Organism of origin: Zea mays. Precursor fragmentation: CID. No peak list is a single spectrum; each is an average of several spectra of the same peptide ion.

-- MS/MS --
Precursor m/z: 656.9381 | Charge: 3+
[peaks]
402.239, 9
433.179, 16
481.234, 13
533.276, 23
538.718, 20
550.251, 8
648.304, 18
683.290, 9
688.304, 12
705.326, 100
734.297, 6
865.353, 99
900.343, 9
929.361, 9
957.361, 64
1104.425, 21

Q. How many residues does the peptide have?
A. Length: 17 residues.

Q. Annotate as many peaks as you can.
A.
m/z 402.239: y3 +NIR
m/z 533.276: y4 +M
m/z 648.304: y5 +D
m/z 705.326: y6 +G
m/z 865.353: y7 +C(cam)
m/z 433.179: y7++
m/z 481.234: b4
m/z 683.290: b6 +SD
m/z 900.343: b8 +C(cam)G
m/z 957.361: b9 +G
m/z 1104.425: b10 +F
m/z 688.304: y6-NH3
m/z 550.251: b5-H2O
m/z 929.361: a9

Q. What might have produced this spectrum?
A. ETHLSDC(cam)GGFC(cam)GDMNIR [firm, 99%]

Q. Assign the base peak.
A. It is y6 at m/z 705.326: the last 6 residues (GDMNIR), charge 1+.